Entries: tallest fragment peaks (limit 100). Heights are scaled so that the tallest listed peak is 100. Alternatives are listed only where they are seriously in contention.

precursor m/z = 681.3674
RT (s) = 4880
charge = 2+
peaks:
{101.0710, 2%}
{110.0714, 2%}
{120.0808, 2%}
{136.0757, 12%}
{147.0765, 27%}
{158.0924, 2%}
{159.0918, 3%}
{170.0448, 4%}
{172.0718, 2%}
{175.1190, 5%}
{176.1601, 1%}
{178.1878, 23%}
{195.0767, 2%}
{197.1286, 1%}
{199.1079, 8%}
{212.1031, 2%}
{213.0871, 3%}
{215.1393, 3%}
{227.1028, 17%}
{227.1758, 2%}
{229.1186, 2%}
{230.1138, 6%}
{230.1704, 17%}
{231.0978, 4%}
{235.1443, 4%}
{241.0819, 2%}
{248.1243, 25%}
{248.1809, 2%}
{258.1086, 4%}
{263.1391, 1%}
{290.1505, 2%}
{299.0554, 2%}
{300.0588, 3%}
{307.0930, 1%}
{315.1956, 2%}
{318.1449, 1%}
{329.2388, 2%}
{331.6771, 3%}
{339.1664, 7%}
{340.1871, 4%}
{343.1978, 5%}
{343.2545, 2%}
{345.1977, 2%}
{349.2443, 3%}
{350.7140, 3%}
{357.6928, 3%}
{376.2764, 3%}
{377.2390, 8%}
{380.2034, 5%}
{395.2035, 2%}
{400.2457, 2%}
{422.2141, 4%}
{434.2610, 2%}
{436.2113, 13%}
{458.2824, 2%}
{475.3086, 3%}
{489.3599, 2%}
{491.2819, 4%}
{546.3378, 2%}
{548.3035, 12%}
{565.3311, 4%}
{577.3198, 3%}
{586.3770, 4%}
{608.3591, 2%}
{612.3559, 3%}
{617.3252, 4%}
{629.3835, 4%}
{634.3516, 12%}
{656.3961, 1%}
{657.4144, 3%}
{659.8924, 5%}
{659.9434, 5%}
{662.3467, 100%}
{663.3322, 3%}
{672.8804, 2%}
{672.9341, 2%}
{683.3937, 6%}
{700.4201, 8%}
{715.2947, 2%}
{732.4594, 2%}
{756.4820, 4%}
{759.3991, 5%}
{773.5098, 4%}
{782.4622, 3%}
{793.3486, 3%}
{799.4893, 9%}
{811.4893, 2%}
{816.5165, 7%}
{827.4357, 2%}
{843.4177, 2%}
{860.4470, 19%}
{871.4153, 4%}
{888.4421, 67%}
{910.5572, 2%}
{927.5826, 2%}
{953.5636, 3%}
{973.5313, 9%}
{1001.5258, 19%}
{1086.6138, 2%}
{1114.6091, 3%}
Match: (+229.16)-FGGGNPELLTQ
Conf.: 99%
Could also be: none close
Modifications: a TMT 6/10/11-plex tag on the N-terminus
Chemical formula: C58[13C]4H97N14[15N]O19
Calculated mass: 1360.7190 Da
Precursor mass error: +0.9 ppm
Cleavages seen: 10 of 10
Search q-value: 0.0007
Protein's organism: Homo sapiens
Order taken from the database: none
Assigned peaks: 101.0710 imm(Q) | 120.0808 imm(F) | 147.0765 y1 | 172.0718 int. GN | 197.1286 int. LT-H2O | 199.1079 int. PE-CO | 212.1031 int. NP | 215.1393 int. LT | 227.1028 int. PE | 227.1758 int. LL | 230.1138 y2-H2O | 230.1704 intact tag | 231.0978 y2-NH3 | 248.1243 y2 | 340.1871 int. PEL | 343.1978 y3-H2O | 349.2443 a1 | 377.2390 b1 | 434.2610 b2 | 491.2819 b3 | 548.3035 b4 | 634.3516 a5 | 662.3467 b5 | 759.3991 b6 | 860.4470 a7 | 871.4153 b7-NH3 | 888.4421 b7 | 973.5313 a8 | 1001.5258 b8 | 1086.6138 a9 | 1114.6091 b9

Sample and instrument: Sample source (organism): Homo sapiens. The study examines how exposure to conventional glucose-based peritoneal dialysis fluid changes the proteome of peritoneal vascular endothelium. Omental arterioles were micro-dissected from biopsies of children on peritoneal dialysis and of age-matched controls with normal renal function, then compared by TMT multiplexed proteomics; a parallel in vitro endothelial cell model tested dialysis fluid with and without alanyl-glutamine. The proteins were cleaved with trypsin. The measurements used Q Exactive as the mass spectrometer and HCD for fragmentation.